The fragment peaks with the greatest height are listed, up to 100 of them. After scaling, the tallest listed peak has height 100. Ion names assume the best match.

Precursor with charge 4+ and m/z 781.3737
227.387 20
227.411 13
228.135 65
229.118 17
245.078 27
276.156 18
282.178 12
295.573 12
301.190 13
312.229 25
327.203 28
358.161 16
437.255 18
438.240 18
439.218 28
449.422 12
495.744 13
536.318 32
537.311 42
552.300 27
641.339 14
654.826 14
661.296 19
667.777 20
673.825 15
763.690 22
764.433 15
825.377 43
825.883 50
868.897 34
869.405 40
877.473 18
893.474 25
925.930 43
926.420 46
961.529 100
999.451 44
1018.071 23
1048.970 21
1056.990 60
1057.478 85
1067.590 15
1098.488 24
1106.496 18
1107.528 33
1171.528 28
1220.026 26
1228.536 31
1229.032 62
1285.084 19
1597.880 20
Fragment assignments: 228.135 -> b2, 1229.032 -> y20²⁺ 13C, 825.883 -> y13²⁺ 13C, 999.451 -> y16²⁺, 925.930 -> y15²⁺, 825.377 -> y13²⁺, 537.311 -> b5-NH3, 869.405 -> y14²⁺ 13C, 868.897 -> y14²⁺, 536.318 -> b5-H2O, 1228.536 -> y20²⁺, 439.218 -> y3, 327.203 -> int VIN, 552.300 -> y4, 1220.026 -> y20-NH3²⁺, 893.474 -> b8-H2O, 1285.084 -> y21²⁺, 437.255 -> b4-H2O, 438.240 -> b4-NH3, 1106.496 -> y18²⁺, 276.156 -> y2, 358.161 -> int IDE, 764.433 -> b7-H2O, 654.826 -> y10²⁺
Best candidate: QVINVIDEVDFNSPEDRHSFNDIYEK - high
Calculated monoisotopic mass: 3121.4629 Da; Precursor mass error: +0.9 ppm; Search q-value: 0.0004; Protein match: site-specific DNA-methyltransferase (adenine-specific) (hsdM, A0A0H2ZNQ8); Position in protein: 128-153; Residues the ladder does not order: Q1-V2, I3-V5, D7-E8, V9-D10, P14-D16, R17-D22, E25-K26

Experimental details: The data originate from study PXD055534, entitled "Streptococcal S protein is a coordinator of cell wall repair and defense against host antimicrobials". Material from Streptococcus pneumoniae D39 was analysed. Sample conditions: strain: D39; material: cell lysate; medium: C+Y medium; time: exponential phase (OD600 0.2); extract: GFP-Trap pull-down. The sample was digested using trypsin. Instrument = Orbitrap Exploris 480.